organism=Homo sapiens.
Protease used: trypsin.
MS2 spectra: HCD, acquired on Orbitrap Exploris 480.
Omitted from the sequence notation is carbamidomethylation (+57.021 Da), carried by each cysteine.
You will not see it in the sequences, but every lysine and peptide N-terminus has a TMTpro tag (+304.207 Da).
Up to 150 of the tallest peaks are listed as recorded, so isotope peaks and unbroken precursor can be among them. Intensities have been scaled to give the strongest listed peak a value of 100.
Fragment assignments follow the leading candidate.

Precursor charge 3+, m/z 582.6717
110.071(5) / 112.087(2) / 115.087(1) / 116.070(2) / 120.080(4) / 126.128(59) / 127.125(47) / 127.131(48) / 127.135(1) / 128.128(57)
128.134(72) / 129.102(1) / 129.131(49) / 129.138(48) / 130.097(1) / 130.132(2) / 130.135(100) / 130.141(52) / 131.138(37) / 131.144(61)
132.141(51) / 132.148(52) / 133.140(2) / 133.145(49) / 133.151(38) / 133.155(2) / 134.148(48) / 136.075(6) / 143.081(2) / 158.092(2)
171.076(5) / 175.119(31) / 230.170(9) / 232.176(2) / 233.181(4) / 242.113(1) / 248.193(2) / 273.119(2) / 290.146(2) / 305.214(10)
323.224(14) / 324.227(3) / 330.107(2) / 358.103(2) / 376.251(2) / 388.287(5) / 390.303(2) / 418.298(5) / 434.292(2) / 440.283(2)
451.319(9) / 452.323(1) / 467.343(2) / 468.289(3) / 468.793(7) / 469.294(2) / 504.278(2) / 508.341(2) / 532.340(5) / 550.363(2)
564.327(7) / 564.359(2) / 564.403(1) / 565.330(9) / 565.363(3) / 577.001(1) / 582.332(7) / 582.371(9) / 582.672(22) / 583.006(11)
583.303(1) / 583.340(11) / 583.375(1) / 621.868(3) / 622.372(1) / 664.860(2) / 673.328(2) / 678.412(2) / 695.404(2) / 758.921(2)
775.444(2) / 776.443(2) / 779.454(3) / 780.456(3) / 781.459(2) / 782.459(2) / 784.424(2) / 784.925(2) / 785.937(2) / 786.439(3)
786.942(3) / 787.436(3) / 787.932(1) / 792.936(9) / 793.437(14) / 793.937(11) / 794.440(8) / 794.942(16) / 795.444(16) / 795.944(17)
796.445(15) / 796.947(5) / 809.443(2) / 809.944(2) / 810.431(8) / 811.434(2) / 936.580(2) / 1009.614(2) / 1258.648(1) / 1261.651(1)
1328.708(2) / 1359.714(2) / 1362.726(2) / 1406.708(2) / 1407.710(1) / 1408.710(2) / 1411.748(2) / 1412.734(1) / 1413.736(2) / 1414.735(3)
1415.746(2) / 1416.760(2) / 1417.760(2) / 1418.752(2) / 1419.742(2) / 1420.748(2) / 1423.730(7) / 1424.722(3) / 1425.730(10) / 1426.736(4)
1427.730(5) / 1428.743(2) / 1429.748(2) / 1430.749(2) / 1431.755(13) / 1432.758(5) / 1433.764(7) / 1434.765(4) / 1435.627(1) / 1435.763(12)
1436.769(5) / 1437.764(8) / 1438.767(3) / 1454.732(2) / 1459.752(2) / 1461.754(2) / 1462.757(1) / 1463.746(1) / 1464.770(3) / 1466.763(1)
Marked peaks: 175.119 (y1) | 290.146 (y2) | 504.278 (y4) | 936.580 (y5) | 468.793 (y5++) | 1328.708 (y8) | 664.860 (y8++) | 418.298 (b1) | 532.340 (b2) | 695.404 (b3) | 810.431 (b4) | 621.868 (b5++) | 678.412 (b6++) | 158.092 (y1-NH3) | 273.119 (y2-NH3) | 390.303 (a1) | 577.001 (p-NH3+++) | 582.672 (p+++) | 112.087 (imm(R-NH3)) | 136.075 (imm(Y)) | 305.214 (cleaved tag) | 126.128 (reporter) | 127.125 (reporter) | 127.131 (reporter) | 127.135 (reporter) | 128.128 (reporter) | 128.134 (reporter) | 129.131 (reporter) | 129.138 (reporter) | 130.132 (reporter) | 130.135 (reporter) | 130.141 (reporter) | 131.138 (reporter) | 131.144 (reporter) | 132.141 (reporter) | 132.148 (reporter) | 133.140 (reporter) | 133.145 (reporter) | 133.151 (reporter) | 133.155 (reporter) | 134.148 (reporter) | 469.294 (y5++ M+1) | 583.006 (p+++ M+1) | 583.340 (p+++ M+2) | 622.372 (b5++ M+1) | 811.434 (b4 M+1)
First choice: LNYN(+0.98)KLTDR
Confidence: 0.99
Elemental formula: C65[13C]14H130N16[15N]4O23 | Calculated mass: 1744.9969 Da | Share of listed intensity explained: 71% | Bonds covered: 8 of 8 | Observed mass: 1744.993 Da | Order taken from the database: none